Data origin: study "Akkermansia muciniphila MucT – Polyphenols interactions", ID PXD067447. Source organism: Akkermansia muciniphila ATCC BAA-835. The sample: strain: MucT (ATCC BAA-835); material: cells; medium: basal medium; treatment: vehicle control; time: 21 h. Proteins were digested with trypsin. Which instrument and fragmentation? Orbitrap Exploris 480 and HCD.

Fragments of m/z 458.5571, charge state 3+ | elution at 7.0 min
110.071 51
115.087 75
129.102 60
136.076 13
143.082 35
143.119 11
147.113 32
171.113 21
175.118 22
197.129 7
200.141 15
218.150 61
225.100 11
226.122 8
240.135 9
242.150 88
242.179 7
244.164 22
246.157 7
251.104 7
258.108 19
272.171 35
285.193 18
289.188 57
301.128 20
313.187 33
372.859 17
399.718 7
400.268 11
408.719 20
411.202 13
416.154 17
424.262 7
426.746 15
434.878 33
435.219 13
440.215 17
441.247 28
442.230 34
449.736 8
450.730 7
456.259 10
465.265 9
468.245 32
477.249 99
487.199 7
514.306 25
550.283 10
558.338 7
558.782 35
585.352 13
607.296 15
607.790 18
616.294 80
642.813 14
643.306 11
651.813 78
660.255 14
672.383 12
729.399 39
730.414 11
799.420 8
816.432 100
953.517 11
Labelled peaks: y(1) +R = 175.118 | y(2) +P = 272.171 | y(3) +K = 400.268 | y(4) +N = 514.306 | y(5) +A = 585.352 | y(6) +S = 672.383 | y(7) +G = 729.399 | y(8) +S = 816.432 | y(8)^2+ = 408.719 | y(9)^2+ +H = 477.249 | y(10)^2+ +Y = 558.782 | y(10)^3+ = 372.859 | y(11)^2+ +D = 616.294 | y(11)^3+ = 411.202 | y(12)^2+ +A = 651.813 | y(12)^3+ = 434.878 | b(2) +AA = 143.082 | b(3) +D = 258.108 | y(8)-18^2+ = 399.718 | y(9)-18^2+ = 468.245 | y(11)-18^2+ = 607.296 | y(12)-18^2+ = 642.813 | y(12)-17^2+ = 643.306 | a(2) = 115.087 | int HS = 225.100 | int YH = 301.128 | int DYH = 416.154 | Imm-H = 110.071 | Imm-Y = 136.076
Candidates:
1. AADYHSGSANKPR (high)
Modifications: none
Theoretical neutral mass: 1372.6484 Da
Error: +0.8 ppm
Measured neutral mass: 1372.649 Da
Residues whose order the peaks leave open: none